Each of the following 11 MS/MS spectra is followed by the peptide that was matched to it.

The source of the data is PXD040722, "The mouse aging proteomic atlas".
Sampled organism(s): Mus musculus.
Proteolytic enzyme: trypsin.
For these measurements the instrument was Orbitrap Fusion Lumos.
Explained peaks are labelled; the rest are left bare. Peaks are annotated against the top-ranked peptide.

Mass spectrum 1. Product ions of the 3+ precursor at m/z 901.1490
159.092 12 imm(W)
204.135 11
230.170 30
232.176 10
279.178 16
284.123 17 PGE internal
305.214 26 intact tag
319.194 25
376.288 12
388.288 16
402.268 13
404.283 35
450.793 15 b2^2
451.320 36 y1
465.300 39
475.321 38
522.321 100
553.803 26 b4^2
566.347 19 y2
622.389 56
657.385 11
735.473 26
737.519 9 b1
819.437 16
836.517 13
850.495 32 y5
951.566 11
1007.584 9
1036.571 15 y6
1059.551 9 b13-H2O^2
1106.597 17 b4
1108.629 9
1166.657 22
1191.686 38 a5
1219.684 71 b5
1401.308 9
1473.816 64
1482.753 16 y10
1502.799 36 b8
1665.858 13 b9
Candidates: {"[+304.2071]-K[+304.2071]YC[+45.9877]GLPGEYWLGNDK[+304.2071]": "high"}

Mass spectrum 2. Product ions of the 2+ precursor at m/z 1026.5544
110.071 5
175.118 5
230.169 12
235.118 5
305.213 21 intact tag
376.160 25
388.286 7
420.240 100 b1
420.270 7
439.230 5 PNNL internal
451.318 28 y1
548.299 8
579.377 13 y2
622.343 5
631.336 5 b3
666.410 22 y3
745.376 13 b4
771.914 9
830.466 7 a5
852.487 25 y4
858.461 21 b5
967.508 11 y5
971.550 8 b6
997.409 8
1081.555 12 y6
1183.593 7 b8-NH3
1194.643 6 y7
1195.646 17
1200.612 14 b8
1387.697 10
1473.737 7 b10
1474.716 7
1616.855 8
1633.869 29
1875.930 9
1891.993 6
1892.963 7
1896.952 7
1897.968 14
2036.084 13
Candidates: {"[TMTpro]-DPNNLLNDWSQK[TMTpro]": "very high"}

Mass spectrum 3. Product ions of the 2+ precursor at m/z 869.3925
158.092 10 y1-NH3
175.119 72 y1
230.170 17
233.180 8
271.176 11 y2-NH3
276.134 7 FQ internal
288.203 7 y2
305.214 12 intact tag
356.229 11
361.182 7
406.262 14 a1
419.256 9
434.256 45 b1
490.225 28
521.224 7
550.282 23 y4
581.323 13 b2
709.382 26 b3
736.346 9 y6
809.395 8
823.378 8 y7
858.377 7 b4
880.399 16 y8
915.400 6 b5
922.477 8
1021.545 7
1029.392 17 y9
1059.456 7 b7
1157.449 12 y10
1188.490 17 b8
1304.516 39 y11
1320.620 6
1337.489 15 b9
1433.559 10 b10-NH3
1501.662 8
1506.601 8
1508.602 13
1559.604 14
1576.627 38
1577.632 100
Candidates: {"[+304.2071]-EFQC[+45.9877]GSGEC[+45.9877]ILR": "high"}

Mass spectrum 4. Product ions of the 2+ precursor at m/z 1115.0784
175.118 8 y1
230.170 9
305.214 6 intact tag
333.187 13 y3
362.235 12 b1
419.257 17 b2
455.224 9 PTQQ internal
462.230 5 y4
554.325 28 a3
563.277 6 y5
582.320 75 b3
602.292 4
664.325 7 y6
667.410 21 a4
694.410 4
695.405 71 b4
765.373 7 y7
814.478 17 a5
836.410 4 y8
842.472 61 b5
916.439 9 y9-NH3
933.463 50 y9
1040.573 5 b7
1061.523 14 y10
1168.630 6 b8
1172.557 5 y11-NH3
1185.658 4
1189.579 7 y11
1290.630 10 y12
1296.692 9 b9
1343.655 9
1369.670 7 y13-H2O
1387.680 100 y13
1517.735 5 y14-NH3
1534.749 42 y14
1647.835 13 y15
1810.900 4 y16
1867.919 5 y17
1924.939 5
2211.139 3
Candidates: {"[TMTpro]-GGYIFPTQQPATTTEASR": "very high"}

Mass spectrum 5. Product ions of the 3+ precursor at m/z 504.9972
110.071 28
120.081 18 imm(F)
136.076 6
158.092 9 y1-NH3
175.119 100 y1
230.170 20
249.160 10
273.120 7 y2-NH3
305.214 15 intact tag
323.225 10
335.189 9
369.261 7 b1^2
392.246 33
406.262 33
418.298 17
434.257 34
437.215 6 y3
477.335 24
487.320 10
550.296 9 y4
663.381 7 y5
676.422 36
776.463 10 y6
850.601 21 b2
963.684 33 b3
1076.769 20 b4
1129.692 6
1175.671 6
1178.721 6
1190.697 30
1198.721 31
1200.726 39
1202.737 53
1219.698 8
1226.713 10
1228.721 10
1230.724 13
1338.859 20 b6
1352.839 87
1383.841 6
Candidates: {"[TMTpro]-K[TMTpro]LLLFDR": "very high"}

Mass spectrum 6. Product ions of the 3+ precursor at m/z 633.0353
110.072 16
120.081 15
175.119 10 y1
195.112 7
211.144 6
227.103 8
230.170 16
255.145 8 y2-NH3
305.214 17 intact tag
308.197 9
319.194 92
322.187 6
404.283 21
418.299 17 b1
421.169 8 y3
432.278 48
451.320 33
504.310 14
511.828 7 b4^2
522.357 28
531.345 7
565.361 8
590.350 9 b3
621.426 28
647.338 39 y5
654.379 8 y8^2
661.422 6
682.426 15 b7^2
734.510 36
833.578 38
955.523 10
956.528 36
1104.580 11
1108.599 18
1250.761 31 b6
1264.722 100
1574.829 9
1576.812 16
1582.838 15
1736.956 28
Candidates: {"[+304.2071]-IGDK[+304.2071]LDIIC[+45.9877]PR": "high"}

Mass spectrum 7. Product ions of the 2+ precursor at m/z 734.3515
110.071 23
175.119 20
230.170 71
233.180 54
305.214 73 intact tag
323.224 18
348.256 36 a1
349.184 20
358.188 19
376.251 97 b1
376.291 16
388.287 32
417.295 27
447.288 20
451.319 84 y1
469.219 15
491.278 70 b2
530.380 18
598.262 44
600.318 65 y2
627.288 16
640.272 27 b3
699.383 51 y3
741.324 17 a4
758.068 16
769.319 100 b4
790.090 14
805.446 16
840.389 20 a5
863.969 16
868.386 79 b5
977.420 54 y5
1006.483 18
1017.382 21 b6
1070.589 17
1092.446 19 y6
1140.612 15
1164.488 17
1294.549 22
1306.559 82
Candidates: {"[+304.2071]-ADC[+45.9877]EVC[+45.9877]K[+304.2071]": "high"}

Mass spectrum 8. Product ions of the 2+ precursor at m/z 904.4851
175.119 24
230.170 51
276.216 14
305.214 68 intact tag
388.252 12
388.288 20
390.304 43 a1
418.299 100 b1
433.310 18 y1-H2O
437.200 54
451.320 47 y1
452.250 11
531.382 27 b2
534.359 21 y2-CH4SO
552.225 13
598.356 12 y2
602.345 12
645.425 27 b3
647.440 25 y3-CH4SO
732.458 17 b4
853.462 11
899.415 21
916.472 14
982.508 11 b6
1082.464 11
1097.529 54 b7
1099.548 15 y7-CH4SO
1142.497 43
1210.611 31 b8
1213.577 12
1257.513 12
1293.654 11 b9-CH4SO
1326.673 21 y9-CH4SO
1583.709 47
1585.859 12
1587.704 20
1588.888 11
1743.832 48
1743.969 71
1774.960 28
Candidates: {"[+304.2071]-ILNSC[+45.9877]TDLM[+15.9949]K[+304.2071]": "high"}

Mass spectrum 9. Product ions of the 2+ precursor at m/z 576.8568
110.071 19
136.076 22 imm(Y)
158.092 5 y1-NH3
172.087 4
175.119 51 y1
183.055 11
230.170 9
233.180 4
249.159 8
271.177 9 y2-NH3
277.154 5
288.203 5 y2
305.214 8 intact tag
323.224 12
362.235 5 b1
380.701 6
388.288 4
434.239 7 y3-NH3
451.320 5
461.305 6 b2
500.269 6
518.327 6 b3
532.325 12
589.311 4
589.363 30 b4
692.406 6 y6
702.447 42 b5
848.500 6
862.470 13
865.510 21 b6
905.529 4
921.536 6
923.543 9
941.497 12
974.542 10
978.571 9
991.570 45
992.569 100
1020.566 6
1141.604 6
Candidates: {"[TMTpro]-GVGAIYIR": "very high"}

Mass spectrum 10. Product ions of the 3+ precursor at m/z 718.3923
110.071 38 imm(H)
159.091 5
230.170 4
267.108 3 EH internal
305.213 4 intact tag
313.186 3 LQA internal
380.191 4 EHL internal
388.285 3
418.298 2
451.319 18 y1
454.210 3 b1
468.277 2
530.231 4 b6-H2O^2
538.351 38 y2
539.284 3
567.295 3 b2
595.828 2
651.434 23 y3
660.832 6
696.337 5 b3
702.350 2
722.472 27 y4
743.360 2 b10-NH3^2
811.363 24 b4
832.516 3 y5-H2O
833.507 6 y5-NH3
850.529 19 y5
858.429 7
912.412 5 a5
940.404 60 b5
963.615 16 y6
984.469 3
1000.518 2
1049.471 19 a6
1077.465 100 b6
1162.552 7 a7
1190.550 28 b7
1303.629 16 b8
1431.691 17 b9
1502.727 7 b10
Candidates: {"[+304.2071]-C[+45.9877]LEDEHLLQAISK[+304.2071]": "high"}

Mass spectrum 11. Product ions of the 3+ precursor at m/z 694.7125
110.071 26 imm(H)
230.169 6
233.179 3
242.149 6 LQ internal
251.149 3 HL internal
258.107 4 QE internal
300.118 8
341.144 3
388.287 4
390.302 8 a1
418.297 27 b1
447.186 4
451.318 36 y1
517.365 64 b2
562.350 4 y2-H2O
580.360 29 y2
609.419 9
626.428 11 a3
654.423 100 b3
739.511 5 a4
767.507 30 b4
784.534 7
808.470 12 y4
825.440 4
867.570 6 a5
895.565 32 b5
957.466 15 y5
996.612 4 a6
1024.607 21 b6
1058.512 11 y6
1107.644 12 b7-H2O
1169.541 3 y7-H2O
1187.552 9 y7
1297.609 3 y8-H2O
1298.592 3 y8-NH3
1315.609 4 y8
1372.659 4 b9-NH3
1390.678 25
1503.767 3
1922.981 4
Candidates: {"[+304.2071]-IVHLQETC[+45.9877]DLEK[+304.2071]": "high"}